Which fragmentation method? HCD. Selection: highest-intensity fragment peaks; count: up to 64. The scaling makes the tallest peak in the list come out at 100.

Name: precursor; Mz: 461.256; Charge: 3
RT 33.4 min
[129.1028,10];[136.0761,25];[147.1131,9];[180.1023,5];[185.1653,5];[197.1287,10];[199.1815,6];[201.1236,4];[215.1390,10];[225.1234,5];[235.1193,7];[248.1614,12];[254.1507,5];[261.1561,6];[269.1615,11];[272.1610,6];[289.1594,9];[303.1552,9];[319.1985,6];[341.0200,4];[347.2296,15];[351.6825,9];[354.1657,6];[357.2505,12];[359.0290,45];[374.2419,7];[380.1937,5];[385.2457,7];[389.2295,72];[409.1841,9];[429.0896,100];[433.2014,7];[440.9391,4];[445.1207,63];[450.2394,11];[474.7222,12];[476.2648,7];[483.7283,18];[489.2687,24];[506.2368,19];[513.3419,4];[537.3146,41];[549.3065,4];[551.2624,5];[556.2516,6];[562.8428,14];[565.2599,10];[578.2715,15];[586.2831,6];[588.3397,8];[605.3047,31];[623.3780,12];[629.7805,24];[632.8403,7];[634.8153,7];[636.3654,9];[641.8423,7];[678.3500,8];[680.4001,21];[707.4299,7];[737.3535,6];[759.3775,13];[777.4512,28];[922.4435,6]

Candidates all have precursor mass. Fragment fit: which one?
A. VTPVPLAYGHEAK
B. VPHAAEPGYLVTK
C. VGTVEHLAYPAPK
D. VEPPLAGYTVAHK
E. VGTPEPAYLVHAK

Result: B, VPHAAEPGYLVTK. Per candidate, the matched b and y ions number 3 for A, 17 for B, 2 for C, 2 for D and 2 for E.

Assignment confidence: high
Peak labels:
129.1028,y1-H2O
136.0761,imm(Y)
147.1131,y1
197.1287,b2
248.1614,y2
303.1552,b6++
347.2296,y3
351.6825,b7++
380.1937,b8++
389.2295,y7++
409.1841,int. HAAE
476.2648,b5
489.2687,y9++
506.2368,int. PHAAE
605.3047,b6
623.3780,y5
632.8403,y12-H2O++
641.8423,y12++
680.4001,y6
759.3775,b8
777.4512,y7
922.4435,b9